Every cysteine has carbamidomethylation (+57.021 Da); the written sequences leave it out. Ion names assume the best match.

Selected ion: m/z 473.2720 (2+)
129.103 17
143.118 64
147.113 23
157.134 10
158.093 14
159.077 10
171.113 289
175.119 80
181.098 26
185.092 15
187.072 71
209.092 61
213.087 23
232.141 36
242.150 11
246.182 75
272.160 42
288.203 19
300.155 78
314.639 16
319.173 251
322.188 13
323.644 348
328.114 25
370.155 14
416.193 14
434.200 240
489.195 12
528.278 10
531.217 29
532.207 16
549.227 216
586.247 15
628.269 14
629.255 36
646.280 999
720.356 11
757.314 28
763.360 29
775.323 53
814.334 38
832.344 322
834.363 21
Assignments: no assignments
Candidate: not identified
Some peaks fit a peptide that may have been co-isolated: LGEPDDSGR (2+), giving 171.113 b2, 175.119 y1, 232.141 y2, 300.155 b3, 319.173 y3, 434.200 y4, 549.227 y5, 646.280 y6, 775.323 y7, 832.344 y8

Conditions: organism=Moorella thermoacetica ATCC 39073. Conditions of this sample: strain: ATCC 39073. Proteins were cut into peptides with trypsin. Tandem mass spectra were obtained on Orbitrap Fusion Lumos by means of HCD fragmentation.